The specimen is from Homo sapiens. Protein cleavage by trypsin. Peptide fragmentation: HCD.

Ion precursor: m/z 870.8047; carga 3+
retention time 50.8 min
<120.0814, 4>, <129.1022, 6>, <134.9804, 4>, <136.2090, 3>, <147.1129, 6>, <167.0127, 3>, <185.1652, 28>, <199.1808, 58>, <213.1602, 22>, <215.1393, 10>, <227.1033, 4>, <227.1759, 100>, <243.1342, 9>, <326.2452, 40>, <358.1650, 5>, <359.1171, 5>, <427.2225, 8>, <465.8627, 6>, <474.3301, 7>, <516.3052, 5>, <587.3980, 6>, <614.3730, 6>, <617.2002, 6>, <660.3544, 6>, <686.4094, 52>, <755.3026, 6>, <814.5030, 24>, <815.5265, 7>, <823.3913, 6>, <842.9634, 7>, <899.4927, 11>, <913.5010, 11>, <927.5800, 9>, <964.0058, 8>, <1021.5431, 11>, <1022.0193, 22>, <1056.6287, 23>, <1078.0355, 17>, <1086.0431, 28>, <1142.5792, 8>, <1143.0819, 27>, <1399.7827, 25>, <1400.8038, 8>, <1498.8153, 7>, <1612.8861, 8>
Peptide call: LLVLEDENANVDEVELKPDTLIK as its M+1 isotope
Chance of being right: 0.90
Modifications: none | Elemental formula: C115H193N27O41 | Bonds covered: 14 of 22 | Source protein: Cullin-1 (CUL1, Q13616) | Residues: 648-670 | Taxon: Homo sapiens | Neutral mass: 2609.392 Da (M+1 peak) | Order not shown by the fragments: E5-D6, N8-A9, D12-V14, P18-D19, T20-I22
Peak annotations:
129.1022 → y1-H2O
147.1129 → y1
185.1652 → internal-LV-CO
199.1808 → a2
213.1602 → internal-LV
215.1393 → internal-TL
227.1759 → b2
243.1342 → internal-LE
326.2452 → b3
427.2225 → internal-PDTL
474.3301 → y4
686.4094 → y6
814.5030 → y7
899.4927 → y16²⁺
927.5800 → y8
964.0058 → y17²⁺
1056.6287 → y9
1086.0431 → y19²⁺
1142.5792 → y20²⁺
1143.0819 → y20²⁺ 13C
1399.7827 → y12
1498.8153 → y13
1612.8861 → y14